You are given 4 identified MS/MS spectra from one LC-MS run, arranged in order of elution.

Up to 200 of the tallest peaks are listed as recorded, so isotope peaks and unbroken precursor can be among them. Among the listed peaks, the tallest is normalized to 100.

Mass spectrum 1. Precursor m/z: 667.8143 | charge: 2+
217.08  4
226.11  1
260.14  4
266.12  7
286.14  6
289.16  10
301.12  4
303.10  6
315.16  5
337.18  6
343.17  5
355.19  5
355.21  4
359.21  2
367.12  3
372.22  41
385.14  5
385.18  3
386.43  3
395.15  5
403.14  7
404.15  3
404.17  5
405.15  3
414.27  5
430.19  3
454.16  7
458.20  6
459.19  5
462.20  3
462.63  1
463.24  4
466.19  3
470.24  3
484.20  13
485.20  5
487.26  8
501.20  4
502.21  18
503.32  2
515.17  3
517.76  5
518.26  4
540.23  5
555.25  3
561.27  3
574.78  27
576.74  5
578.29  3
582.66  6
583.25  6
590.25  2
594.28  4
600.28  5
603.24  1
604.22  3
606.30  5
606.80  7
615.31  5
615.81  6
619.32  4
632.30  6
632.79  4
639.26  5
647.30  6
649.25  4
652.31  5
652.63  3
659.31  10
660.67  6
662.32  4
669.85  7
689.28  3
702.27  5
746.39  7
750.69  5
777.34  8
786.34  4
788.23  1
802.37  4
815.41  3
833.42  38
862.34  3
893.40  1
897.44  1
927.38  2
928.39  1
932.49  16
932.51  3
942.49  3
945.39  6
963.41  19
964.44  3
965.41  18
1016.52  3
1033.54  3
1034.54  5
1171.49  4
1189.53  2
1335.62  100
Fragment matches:
  372.22 y(3)
  833.42 y(7)
  574.78 y(10)^2
  963.41 b(9)
  502.21 b(5)
  932.49 y(8)
  484.20 b(5)-18
  659.31 parent-17^2
  487.26 y(4)
  403.14 b(4)
  746.39 y(6)
  945.39 b(9)-18
  632.30 y(11)^2
  385.14 b(4)-18
  485.20 b(5)-18 isotope
  702.27 b(7)-18
  355.19 y(3)-17
  1171.49 b(11)-17
  462.20 int(SMKD)
  1033.54 y(9)
  815.41 y(7)-18
Candidates, best first:
- ADDTVSMKDPQK (99%)

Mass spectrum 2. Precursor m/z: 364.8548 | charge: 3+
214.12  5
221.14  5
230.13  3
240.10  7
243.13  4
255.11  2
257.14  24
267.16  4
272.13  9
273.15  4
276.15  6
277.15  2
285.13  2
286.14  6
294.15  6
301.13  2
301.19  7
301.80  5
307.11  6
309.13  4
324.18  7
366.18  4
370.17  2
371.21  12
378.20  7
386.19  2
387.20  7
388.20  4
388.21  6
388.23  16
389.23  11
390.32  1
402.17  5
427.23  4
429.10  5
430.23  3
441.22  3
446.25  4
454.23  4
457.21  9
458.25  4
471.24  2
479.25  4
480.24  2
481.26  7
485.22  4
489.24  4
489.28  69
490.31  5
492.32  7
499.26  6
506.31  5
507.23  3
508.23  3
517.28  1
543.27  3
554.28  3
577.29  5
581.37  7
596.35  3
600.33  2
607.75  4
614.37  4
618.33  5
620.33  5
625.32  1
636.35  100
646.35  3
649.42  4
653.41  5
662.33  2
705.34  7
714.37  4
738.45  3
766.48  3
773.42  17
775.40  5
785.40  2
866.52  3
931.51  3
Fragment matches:
  636.35 y(5)
  489.28 y(4)
  257.14 int(HF-28)
  773.42 y(6)
  388.23 y(3)
  371.21 y(3)-17
  272.13 y(2)-17
  457.21 b(4)
  378.20 y(6)-18^2
  387.20 y(6)^2
  705.34 b(6)
  618.33 y(5)-18
  214.12 int(VN)
  441.22 int(GVHF)
  285.13 int(HF)
Candidates, best first:
- YGVHFTVNR (90%)

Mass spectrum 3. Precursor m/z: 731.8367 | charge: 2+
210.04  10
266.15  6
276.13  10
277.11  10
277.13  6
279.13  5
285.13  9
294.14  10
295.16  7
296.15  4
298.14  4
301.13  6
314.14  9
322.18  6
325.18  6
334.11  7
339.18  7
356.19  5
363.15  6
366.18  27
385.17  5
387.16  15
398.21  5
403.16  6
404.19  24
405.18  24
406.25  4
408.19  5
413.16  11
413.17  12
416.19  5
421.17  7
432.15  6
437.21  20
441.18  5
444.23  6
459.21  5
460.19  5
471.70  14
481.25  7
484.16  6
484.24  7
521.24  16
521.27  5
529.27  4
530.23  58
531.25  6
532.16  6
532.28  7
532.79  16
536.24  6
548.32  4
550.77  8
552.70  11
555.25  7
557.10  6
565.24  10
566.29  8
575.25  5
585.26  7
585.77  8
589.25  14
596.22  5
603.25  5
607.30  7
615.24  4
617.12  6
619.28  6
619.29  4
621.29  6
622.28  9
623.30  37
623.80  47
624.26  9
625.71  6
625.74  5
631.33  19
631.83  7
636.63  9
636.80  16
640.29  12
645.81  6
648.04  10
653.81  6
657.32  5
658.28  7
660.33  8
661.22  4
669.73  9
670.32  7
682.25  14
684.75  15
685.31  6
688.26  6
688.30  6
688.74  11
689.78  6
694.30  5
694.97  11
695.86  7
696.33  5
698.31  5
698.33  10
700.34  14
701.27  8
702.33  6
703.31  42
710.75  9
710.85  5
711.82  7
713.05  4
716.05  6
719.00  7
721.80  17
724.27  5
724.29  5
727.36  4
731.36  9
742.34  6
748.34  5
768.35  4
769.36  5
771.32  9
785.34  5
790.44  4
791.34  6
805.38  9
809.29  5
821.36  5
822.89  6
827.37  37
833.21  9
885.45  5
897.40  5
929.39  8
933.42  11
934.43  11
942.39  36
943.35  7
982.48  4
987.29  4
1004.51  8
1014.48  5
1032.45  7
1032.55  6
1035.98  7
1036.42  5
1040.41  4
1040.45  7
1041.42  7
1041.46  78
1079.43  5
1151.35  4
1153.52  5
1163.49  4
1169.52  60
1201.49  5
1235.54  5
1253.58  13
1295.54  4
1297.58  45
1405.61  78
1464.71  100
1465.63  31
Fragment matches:
  1041.46 b(10)
  1169.52 b(11)
  530.23 b(5)
  1297.58 b(12)
  827.37 b(8)
  942.39 b(9)
  405.18 y(3)-17
  404.19 y(3)-18
  521.24 b(10)^2
  471.70 b(9)^2
  640.29 b(12)-18^2
  934.43 y(8) isotope
  933.42 y(8)
  294.14 y(2)
  698.33 b(7)
  277.11 y(2)-17
  314.14 b(6)^2
  585.26 b(11)^2
  619.28 y(5)-17
  301.13 b(2)
  459.21 b(4)
  521.27 y(4)
  441.18 b(4)-18
  356.19 int(VQQ)
  298.14 int(PAE)
Candidates, best first:
- HYTGAPAEDVQQF (99%)

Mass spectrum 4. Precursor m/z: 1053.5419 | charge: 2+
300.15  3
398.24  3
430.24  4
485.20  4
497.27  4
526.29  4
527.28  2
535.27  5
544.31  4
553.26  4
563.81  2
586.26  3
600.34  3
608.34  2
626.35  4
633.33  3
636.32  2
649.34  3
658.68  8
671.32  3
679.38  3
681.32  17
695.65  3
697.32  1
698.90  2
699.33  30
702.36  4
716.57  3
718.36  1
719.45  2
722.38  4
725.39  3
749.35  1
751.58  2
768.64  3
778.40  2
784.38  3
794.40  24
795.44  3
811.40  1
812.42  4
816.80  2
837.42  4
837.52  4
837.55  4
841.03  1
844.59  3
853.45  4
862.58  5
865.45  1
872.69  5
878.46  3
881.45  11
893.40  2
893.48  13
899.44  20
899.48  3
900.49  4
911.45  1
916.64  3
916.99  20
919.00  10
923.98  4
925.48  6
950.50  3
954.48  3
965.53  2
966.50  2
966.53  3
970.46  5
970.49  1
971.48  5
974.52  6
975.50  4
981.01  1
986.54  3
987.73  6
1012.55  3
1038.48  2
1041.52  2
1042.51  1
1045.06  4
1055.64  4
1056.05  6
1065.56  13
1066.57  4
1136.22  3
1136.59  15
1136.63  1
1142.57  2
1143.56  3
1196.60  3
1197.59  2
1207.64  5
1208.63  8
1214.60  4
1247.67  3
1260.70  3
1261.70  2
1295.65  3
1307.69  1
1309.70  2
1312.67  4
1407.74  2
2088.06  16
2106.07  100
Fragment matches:
  2106.07 parent
  699.33 b(7)
  794.40 y(7)
  916.99 y(18)^2
  899.44 b(9)
  681.32 b(7)-18
  1136.59 y(11)
  893.48 y(8)
  1065.56 y(10)
  881.45 b(9)-18
  974.52 y(19)^2
  971.48 b(20)-17^2
  1207.64 y(12)
  1066.57 y(10) isotope
  485.20 b(5)
  626.35 int(PNTLTV)
  1312.67 b(14)
  1295.65 b(14)-17
  1196.60 b(13)-17
  1041.52 b(11)
  527.28 int(PNTLT)
  1407.74 y(14)
  1142.57 b(12)
  970.49 b(10)
Candidates, best first:
- ASDPNTLTVAATAVPHAEVLE (99%)

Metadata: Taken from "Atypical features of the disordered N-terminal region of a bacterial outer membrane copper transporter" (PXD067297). Sample species: Caulobacter vibrioides NA1000. The sample: strain: NA1000; medium: PYE. Cleavage enzyme: trypsin. These spectra were measured on timsTOF Pro.